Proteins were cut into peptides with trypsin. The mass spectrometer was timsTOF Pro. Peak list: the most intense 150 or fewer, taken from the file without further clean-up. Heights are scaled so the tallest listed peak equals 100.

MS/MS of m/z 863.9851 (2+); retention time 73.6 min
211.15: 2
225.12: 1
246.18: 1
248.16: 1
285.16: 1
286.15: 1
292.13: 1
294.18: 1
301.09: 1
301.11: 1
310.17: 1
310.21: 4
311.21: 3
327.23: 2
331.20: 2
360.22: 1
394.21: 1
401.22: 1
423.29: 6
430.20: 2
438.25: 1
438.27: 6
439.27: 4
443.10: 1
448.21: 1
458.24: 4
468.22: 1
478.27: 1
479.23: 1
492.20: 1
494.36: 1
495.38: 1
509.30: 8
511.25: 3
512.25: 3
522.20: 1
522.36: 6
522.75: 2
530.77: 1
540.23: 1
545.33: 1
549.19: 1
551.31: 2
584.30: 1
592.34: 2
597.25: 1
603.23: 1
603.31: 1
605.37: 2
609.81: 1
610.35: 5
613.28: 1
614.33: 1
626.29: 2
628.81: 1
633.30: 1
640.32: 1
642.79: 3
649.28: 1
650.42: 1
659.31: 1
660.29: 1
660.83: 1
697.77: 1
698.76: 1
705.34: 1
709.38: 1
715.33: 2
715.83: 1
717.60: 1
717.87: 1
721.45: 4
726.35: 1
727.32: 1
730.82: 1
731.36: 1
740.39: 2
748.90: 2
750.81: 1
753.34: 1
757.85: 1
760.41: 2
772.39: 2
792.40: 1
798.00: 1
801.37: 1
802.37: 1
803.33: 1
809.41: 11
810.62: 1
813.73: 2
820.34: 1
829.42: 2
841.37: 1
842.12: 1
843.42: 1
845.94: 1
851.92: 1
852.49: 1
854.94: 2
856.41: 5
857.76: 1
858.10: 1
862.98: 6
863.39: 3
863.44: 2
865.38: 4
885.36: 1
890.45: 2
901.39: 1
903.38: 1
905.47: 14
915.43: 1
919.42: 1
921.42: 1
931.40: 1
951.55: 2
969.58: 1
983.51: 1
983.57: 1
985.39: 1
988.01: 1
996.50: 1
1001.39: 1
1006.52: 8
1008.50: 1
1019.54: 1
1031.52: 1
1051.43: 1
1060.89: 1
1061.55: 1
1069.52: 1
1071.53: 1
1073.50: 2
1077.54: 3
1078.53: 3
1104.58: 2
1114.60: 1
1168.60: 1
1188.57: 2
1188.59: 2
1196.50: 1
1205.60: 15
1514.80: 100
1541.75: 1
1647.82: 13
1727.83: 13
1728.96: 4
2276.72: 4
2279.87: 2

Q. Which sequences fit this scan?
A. LVPLVQATFPENAVTK, 99%

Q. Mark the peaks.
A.
y_2	248.16
int. NAV	285.16
b_3	310.21
b_4	423.29
int. PLVQ	438.27
int. QATF	448.21
a_5	494.36
int. PLVQA	509.30
int. PENAV	511.25
b_5	522.36
y_11²⁺	603.31
b_6	650.42
y_13²⁺	709.38
b_7	721.45
y_7-H2O	740.39
y_14-H2O²⁺	748.90
y_8	905.47
b_9-H2O	951.55
b_9	969.58
y_9	1006.52
y_10	1077.54
y_11-NH3	1188.59
y_11	1205.60
y_14	1514.80

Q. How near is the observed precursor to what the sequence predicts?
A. Compared with the calculated m/z (863.9905), the error amounts to -6.3 ppm.

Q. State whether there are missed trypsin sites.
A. No missed cleavages.

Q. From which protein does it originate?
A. Ankyrin-1 (ANK1, A0AAA9SPF9), residues 1119 to 1134; it is shared, with other genes numbering 1.

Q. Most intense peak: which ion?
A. The ion at m/z 1514.80 is y_14, corresponding to the last 14 residues (PLVQATFPENAVTK), charge 1+.